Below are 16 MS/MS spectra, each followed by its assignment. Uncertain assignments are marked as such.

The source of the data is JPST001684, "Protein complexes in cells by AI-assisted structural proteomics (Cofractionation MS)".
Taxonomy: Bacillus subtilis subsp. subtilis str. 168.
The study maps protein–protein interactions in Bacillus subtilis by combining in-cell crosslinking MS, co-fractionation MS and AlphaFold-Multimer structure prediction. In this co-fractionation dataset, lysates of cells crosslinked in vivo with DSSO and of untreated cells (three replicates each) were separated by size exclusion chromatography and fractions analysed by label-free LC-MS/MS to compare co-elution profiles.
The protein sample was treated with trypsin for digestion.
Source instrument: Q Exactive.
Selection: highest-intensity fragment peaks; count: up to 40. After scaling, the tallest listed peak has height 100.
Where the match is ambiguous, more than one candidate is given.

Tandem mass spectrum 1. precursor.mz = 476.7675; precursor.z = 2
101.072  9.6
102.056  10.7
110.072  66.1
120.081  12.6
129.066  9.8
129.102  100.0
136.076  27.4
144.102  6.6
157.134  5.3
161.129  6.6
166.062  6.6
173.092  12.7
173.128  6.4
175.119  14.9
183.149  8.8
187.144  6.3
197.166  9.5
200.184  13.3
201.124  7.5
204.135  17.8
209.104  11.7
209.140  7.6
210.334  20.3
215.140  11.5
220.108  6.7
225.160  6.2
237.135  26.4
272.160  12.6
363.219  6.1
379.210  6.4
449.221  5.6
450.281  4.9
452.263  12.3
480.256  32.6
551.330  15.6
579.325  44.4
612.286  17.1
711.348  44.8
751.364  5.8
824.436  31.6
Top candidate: KLVYE[+14.0157]MR (highly likely)
Elemental formula: C43H73N11O11S
Calculated mass: 951.5212 Da
Taxon: Bacillus subtilis
Peak identities: 175.12 (y1 +R), 449.22 (y3 +E[+14.0157]M), 612.29 (y4 +Y), 711.35 (y5 +V), 824.44 (y6 +L), 225.16 (b2-NH3), 136.08 (imm(Y))

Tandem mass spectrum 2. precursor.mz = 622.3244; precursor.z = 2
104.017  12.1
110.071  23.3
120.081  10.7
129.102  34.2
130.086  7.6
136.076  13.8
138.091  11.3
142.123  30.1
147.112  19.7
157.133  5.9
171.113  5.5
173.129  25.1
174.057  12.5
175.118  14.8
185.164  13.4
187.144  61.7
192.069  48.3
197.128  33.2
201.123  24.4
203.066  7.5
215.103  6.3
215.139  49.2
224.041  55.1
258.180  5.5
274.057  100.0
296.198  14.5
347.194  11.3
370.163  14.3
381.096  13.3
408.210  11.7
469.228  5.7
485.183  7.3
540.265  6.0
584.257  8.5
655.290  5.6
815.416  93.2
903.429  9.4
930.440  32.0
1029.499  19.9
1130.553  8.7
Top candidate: ITVDPE[+14.0157]EVAEK (about even); else ITVDPEE[+14.0157]VAEK (about even)
The site of the modification is ambiguous.
Taxon: Bacillus subtilis
Peak identities under the best match: 147.11 (y1 +K), 347.19 (y3 +AE), 815.42 (y7), 408.21 (y7++), 930.44 (y8 +D), 1029.50 (y9 +V), 1130.55 (y10 +T), 215.14 (b2 +IT), 129.10 (y1-H2O), 130.09 (y1-NH3), 197.13 (b2-H2O), 296.20 (b3-H2O), 187.14 (a2), 171.11 (internal VA), 173.13 (internal TV-CO), 201.12 (internal TV), 215.10 (internal VD), 370.16 (internal PE[+14.0157]E), 469.23 (internal PE[+14.0157]EV), 485.18 (internal DPE[+14.0157]E), 540.27 (internal PE[+14.0157]EVA)

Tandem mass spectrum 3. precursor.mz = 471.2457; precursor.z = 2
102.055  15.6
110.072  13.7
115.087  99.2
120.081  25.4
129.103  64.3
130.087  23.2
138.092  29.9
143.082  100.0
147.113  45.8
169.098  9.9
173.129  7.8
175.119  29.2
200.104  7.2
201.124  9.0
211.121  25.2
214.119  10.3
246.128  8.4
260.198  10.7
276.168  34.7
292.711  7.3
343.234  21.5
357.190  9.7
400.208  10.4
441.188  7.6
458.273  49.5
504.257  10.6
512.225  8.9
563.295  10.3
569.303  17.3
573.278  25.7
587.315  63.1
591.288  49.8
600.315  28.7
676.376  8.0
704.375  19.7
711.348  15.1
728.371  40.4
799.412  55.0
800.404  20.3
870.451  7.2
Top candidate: AAAQN[-17.0265]GWIK (more likely than not)
Peak identities: 147.11 (y1 +K), 260.20 (y2 +I), 600.32 (y5 +N[-17.0265]GW), 728.37 (y6 +Q), 799.41 (y7 +A), 400.21 (y7++), 870.45 (y8 +A), 143.08 (b2 +AA), 214.12 (b3 +A), 129.10 (y1-H2O), 130.09 (y1-NH3), 711.35 (y6-NH3), 115.09 (a2), 200.10 (internal AQ), 357.19 (internal GWI)

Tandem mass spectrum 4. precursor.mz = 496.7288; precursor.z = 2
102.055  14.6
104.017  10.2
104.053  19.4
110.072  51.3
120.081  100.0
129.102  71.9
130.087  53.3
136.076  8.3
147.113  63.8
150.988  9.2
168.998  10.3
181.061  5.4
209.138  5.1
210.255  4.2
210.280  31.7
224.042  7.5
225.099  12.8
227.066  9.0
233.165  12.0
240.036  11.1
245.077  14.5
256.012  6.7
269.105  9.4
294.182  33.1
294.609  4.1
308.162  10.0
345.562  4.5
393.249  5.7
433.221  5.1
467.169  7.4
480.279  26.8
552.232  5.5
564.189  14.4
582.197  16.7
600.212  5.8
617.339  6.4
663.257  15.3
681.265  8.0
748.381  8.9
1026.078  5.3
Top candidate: EDMHSVFK (almost certain)
Elemental formula: C43H65N11O14S
Calculated mass: 991.4433 Da
Taxon: Bacillus subtilis
Peak identities: 147.11 (y1 +K), 294.18 (y2 +F), 393.25 (y3 +V), 480.28 (y4 +S), 617.34 (y5 +H), 748.38 (y6 +M), 245.08 (b2 +ED), 600.21 (b5 +MHS), 129.10 (y1-H2O), 130.09 (y1-NH3), 227.07 (b2-H2O), 582.20 (b5-H2O), 681.27 (b6-H2O), 102.06 (a1), 225.10 (internal HS), 269.11 (internal MH), 104.05 (imm(M)), 110.07 (imm(H)), 120.08 (imm(F))

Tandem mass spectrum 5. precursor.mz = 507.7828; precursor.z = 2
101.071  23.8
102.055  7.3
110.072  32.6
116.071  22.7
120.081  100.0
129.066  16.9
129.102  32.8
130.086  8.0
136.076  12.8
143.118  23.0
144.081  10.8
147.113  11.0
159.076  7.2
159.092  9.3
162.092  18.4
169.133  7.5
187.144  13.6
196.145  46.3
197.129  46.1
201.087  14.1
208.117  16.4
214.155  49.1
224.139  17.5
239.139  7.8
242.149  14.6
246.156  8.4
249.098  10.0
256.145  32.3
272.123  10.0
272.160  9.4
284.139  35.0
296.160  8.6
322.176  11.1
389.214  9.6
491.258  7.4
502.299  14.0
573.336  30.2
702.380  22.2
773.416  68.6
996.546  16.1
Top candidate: QIAEALE[+14.0157]AR (highly likely)
Elemental formula: C43H75N13O15
Calculated mass: 1013.5506 Da
Taxon: Bacillus subtilis
Peak identities: 246.16 (y2 +AR), 389.21 (y3 +E[+14.0157]), 502.30 (y4 +L), 573.34 (y5 +A), 702.38 (y6 +E), 773.42 (y7 +A), 242.15 (b2 +QI), 224.14 (b2-H2O), 296.16 (b3-NH3), 101.07 (a1), 214.16 (a2), 272.12 (internal AEA), 102.06 (imm(E))

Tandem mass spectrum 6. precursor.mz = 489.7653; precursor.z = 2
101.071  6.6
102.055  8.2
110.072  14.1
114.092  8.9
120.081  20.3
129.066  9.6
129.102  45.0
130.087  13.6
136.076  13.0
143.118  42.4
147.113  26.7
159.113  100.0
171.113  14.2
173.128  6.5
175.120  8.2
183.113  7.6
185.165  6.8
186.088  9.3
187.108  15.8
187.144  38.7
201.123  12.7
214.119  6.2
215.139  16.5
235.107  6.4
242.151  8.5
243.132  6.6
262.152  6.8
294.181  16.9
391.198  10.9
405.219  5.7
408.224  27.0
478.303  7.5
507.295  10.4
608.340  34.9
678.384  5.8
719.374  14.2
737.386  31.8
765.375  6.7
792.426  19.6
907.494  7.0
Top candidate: QIEKQ[+0.9840]FGK (about even); else LGALNSEFK (less likely)
More than one peptide fits the precursor and some of the fragments.
Peak identities under the best match: 147.11 (y1 +K), 608.34 (y5), 737.39 (y6 +E), 242.15 (b2 +QI), 129.10 (y1-H2O), 130.09 (y1-NH3), 187.11 (y2-NH3), 719.37 (y6-H2O), 101.07 (a1), 102.06 (imm(E)), 120.08 (imm(F))

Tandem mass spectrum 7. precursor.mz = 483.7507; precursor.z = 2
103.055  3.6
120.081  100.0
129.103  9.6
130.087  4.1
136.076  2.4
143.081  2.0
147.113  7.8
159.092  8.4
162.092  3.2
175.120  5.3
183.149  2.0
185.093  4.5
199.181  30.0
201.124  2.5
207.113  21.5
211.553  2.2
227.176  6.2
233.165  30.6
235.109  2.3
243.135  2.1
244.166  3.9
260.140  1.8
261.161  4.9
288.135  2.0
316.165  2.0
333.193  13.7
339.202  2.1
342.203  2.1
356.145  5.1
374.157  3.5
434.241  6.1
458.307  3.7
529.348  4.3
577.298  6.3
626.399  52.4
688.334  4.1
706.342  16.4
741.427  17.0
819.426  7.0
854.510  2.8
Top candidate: FLEE[+14.0157]TWK (highly likely)
Elemental formula: C47H67N9O13
Calculated mass: 965.4858 Da
Taxon: Bacillus subtilis
Peak identities: 147.11 (y1 +K), 333.19 (y2 +W), 434.24 (y3 +T), 577.30 (y4 +E[+14.0157]), 706.34 (y5 +E), 819.43 (y6 +L), 261.16 (b2 +FL), 129.10 (y1-H2O), 130.09 (y1-NH3), 316.17 (y2-NH3), 688.33 (y5-H2O), 233.17 (a2), 243.14 (internal LE), 260.14 (internal TW-CO), 288.14 (internal TW), 356.15 (internal EE[+14.0157]T-H2O), 374.16 (internal EE[+14.0157]T), 120.08 (imm(F)), 159.09 (imm(W))

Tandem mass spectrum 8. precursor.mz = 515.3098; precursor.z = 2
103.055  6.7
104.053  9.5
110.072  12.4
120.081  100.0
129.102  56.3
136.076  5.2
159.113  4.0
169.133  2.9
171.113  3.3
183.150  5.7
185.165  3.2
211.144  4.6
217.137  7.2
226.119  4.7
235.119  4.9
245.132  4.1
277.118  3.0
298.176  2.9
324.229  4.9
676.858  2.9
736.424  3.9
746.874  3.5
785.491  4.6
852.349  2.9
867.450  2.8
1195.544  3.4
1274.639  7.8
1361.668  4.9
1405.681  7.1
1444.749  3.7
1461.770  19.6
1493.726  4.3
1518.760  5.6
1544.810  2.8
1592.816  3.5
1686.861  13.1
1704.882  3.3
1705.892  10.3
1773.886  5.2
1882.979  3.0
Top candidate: no reliable match

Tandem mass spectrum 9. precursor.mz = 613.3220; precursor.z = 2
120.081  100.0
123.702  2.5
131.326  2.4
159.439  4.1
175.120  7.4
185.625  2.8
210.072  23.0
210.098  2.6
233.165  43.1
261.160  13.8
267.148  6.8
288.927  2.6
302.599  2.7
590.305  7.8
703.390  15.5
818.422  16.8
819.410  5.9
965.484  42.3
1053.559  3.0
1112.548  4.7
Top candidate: LFFDINW[+15.9949]VR (more likely than not)
Peak identities: 175.12 (y1 +R), 590.31 (y4 +NW[+15.9949]V), 703.39 (y5 +I), 818.42 (y6 +D), 965.48 (y7 +F), 1112.55 (y8 +F), 261.16 (b2 +LF), 233.17 (a2), 120.08 (imm(F))

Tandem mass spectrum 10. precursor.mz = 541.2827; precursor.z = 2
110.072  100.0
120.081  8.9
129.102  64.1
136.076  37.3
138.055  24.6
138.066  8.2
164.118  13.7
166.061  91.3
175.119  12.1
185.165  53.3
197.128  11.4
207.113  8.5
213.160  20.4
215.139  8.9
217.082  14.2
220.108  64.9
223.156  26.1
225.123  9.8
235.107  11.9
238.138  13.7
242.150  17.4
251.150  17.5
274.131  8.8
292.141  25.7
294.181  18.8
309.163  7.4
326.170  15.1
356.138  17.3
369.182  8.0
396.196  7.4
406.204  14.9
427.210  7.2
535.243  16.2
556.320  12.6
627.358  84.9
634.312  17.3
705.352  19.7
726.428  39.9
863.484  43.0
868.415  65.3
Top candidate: AM[+15.9949]HVAAVNPR (almost certain)
Elemental formula: C45H76N16O13S
Calculated mass: 1080.5498 Da
Taxon: Bacillus subtilis
Peak identities: 175.12 (y1 +R), 556.32 (y5), 627.36 (y6 +A), 726.43 (y7 +V), 863.48 (y8 +H), 356.14 (b3 +AM[+15.9949]H), 292.14 (b3-CH4SO), 242.15 (internal VAA), 110.07 (imm(H))

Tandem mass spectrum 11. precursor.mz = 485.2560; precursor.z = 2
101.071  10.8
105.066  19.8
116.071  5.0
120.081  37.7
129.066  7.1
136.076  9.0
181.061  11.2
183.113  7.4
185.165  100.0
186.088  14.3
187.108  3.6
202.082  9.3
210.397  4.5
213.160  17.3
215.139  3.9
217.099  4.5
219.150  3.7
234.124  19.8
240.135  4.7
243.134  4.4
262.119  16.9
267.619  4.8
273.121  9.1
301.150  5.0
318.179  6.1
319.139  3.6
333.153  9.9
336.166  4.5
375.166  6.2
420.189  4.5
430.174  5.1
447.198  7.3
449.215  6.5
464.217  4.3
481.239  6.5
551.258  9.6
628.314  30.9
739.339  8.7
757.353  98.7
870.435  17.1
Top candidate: VIEFYE[+14.0157]R (more likely than not); else VIEFYER[+14.0157] (less likely)
The site of the modification is ambiguous.
Taxon: Bacillus subtilis
Peak identities under the best match: 318.18 (y2 +E[+14.0157]R), 481.24 (y3 +Y), 628.31 (y4 +F), 757.35 (y5 +E), 870.44 (y6 +I), 213.16 (b2 +VI), 301.15 (y2-NH3), 464.22 (y3-NH3), 739.34 (y5-H2O), 185.17 (a2), 215.14 (internal IE-CO), 243.13 (internal IE), 120.08 (imm(F)), 136.08 (imm(Y))

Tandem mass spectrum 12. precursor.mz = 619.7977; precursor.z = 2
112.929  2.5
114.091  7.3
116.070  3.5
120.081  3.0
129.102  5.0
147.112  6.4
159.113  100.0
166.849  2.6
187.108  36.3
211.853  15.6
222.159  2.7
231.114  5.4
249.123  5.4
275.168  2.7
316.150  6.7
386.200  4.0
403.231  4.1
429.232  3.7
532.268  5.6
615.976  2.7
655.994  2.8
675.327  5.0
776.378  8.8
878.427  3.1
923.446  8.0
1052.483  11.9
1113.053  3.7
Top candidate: SVEFTE[+14.0157]EQQK (highly likely); else SVEFTEE[+14.0157]QQK (less likely)
The site of the modification is ambiguous.
Elemental formula: C53H83N13O21
Calculated mass: 1237.5826 Da
Taxon: Bacillus subtilis
Peak identities under the best match: 147.11 (y1 +K), 275.17 (y2 +Q), 403.23 (y3 +Q), 532.27 (y4 +E), 675.33 (y5 +E[+14.0157]), 776.38 (y6 +T), 923.45 (y7 +F), 1052.48 (y8 +E), 187.11 (b2 +SV), 316.15 (b3 +E), 129.10 (y1-H2O), 386.20 (y3-NH3), 159.11 (a2), 231.11 (internal FT-H2O), 249.12 (internal FT), 120.08 (imm(F))

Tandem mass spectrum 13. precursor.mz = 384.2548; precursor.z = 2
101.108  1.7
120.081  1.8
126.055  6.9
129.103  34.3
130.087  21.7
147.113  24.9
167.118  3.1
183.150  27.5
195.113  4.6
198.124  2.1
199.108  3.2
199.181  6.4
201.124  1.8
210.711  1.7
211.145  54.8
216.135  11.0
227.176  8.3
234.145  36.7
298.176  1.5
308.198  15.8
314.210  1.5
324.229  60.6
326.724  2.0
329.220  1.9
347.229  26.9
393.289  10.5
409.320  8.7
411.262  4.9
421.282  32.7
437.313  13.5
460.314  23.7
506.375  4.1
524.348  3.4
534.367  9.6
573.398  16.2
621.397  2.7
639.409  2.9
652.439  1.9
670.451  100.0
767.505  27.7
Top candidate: PPLIISK (almost certain)
Elemental formula: C37H66N8O9
Calculated mass: 766.4953 Da
Taxon: Bacillus subtilis
Peak identities: 147.11 (y1 +K), 234.15 (y2 +S), 347.23 (y3 +I), 460.31 (y4 +I), 573.40 (y5 +L), 670.45 (y6 +P), 195.11 (b2 +PP), 308.20 (b3 +L), 421.28 (b4 +I), 534.37 (b5 +I), 621.40 (b6 +S), 129.10 (y1-H2O), 130.09 (y1-NH3), 216.14 (y2-H2O), 329.22 (y3-H2O), 652.44 (y6-H2O), 326.72 (y6-H2O++), 167.12 (a2), 393.29 (a4), 506.38 (a5), 767.51 (precursor), 183.15 (internal PL-CO), 199.18 (internal LI-CO), 201.12 (internal IS), 211.15 (internal PL), 227.18 (internal LI), 314.21 (internal IIS), 324.23 (internal PLI), 437.31 (internal PLII), 524.35 (internal PLIIS), 101.11 (imm(K))

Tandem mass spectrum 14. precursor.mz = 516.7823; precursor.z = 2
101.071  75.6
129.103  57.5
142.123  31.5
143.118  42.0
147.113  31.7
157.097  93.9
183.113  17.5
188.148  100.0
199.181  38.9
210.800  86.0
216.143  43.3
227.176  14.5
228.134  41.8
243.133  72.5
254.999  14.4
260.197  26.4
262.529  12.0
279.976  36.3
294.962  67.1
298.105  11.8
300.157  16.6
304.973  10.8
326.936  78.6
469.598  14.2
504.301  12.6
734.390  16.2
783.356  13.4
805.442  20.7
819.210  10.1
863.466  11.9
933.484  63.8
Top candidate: VGAATETE[+14.0157]LK (highly likely)
Elemental formula: C44H77N11O17
Calculated mass: 1031.5499 Da
Taxon: Bacillus subtilis
Peak identities: 147.11 (y1 +K), 260.20 (y2 +L), 504.30 (y4 +TE[+14.0157]), 734.39 (y6 +TE), 805.44 (y7 +A), 933.48 (y9 +GA), 157.10 (b2 +VG), 228.13 (b3 +A), 129.10 (a2)

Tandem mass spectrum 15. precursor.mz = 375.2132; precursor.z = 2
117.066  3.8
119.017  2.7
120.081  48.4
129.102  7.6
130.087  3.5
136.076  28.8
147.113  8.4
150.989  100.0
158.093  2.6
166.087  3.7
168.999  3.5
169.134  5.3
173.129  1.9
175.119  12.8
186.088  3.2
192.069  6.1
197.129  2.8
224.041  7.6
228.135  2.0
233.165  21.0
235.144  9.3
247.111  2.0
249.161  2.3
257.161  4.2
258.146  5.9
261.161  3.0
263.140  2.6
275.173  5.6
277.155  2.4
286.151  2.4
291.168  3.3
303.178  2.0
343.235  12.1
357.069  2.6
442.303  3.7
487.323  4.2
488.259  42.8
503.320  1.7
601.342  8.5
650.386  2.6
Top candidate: FLGQAGR via the M+1 peak (more likely than not); else GSYVPVK (less likely)
More than one peptide fits the precursor and some of the fragments.
Peak identities under the best match: 175.12 (y1 +R), 303.18 (y3 +AG), 488.26 (y5 +GQ), 601.34 (y6 +L), 261.16 (b2 +FL), 158.09 (y1-NH3), 286.15 (y3-NH3), 233.17 (a2), 120.08 (imm(F))

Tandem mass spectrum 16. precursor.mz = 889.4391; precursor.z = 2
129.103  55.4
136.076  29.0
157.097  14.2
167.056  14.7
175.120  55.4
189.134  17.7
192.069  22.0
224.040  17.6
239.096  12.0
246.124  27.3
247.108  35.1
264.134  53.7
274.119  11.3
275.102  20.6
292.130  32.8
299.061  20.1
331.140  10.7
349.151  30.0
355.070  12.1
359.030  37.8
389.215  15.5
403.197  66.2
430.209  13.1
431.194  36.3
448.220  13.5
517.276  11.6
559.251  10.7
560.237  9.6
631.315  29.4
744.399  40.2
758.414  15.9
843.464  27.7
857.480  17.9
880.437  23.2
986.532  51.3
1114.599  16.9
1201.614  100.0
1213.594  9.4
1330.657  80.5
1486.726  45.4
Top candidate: QYGVESQE[+14.0157]VLNQVDR (highly likely)
Elemental formula: C75H120N22O28
Calculated mass: 1776.8642 Da
Taxon: Bacillus subtilis
Peak identities: 175.12 (y1 +R), 389.22 (y3 +VD), 517.28 (y4 +Q), 631.32 (y5 +N), 744.40 (y6 +L), 843.46 (y7 +V), 986.53 (y8 +E[+14.0157]), 1114.60 (y9 +Q), 1201.61 (y10 +S), 1330.66 (y11 +E), 1486.73 (y13 +GV), 292.13 (b2 +QY), 349.15 (b3 +G), 448.22 (b4 +V), 274.12 (b2-H2O), 275.10 (b2-NH3), 331.14 (b3-H2O), 430.21 (b4-H2O), 431.19 (b4-NH3), 559.25 (b5-H2O), 560.24 (b5-NH3), 264.13 (a2), 880.44 (precursor-H2O++), 129.10 (internal GV-CO), 157.10 (internal GV), 136.08 (imm(Y))